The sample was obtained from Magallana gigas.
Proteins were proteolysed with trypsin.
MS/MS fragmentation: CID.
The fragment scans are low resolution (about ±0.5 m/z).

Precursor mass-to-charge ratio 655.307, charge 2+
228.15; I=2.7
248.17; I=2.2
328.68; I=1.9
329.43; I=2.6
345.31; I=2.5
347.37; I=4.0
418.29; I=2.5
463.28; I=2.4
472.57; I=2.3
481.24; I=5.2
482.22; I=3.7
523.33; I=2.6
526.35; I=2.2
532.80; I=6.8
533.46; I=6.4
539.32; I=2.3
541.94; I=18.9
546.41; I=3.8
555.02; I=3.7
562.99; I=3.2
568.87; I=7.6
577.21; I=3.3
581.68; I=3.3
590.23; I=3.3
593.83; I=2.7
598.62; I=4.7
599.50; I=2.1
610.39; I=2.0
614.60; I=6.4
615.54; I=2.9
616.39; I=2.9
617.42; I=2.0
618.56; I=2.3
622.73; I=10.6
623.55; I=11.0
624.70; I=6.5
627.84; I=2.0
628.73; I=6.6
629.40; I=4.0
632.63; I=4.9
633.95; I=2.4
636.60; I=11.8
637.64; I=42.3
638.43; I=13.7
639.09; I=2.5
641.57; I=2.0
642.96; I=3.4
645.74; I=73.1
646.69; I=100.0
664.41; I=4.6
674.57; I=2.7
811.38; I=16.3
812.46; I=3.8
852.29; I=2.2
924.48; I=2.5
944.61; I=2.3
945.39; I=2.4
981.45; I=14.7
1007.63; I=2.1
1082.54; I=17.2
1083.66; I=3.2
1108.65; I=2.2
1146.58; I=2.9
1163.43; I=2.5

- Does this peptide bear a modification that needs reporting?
  Yes, oxidation on M6.

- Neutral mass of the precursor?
  It comes to 1308.599 Da, via (m/z − 1.00728) × 2.

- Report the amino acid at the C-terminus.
  Lysine, i.e. K.

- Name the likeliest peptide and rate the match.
  LNTGLM[Oxidation]SNNSDK
Confidence: near certain

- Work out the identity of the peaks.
  463.28 = y4, 577.21 = y5, 664.41 = y6, 811.38 = y7, 924.48 = y8, 981.45 = y9, 1082.54 = y10, 541.94 = y10++, 228.15 = b2, 481.24 = b5-H2O, 629.40 = b6-NH3, 1146.58 = b11-NH3, 646.69 = p-H2O++, 812.46 = y7 isotope, 1083.66 = y10 isotope

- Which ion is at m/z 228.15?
  The signal at m/z 228.15 is annotated b2: the first 2 residues (LN), charge 1+.

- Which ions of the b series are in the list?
  b2.

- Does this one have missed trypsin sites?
  No, none.

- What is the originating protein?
  BSD domain-containing protein (A0A8W8HY89), residues 135 to 146 (shared; other genes: 4).